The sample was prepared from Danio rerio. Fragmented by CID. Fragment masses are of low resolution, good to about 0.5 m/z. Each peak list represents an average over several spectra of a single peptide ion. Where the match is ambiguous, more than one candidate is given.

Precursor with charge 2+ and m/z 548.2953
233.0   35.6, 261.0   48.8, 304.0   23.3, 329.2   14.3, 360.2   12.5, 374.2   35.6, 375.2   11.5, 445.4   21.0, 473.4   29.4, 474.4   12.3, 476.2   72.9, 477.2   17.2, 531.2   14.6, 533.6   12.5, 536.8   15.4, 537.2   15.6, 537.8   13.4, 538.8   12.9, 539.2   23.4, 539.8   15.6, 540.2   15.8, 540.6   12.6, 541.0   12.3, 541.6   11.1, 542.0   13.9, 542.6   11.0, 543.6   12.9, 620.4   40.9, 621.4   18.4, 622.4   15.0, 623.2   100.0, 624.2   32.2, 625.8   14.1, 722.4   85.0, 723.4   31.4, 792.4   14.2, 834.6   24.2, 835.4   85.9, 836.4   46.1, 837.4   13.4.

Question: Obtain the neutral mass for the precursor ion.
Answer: Neutral mass = 2 × (m/z − 1.00728) = 1094.576 Da.

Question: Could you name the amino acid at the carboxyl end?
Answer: Arginine, i.e. R.

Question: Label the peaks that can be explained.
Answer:
304.0 y2 +ER
476.2 y4 +GD
623.2 y5 +F
722.4 y6 +V
835.4 y7 +I
261.0 b2 +LF
374.2 b3 +I
473.4 b4 +V
620.4 b5 +F
792.4 b7 +GD
233.0 a2
539.2 p-H2O^2+
375.2 b3 isotope
474.4 b4 isotope
477.2 y4 isotope
621.4 b5 isotope
624.2 y5 isotope
723.4 y6 isotope
836.4 y7 isotope

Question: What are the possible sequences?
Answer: LFIVFGDER (99%)

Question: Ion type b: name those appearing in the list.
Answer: b2, b3, b4, b5 and b7.

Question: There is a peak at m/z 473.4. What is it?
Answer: Ion b4 is the peak at m/z 473.4: the first 4 residues (LFIV), charge 1+.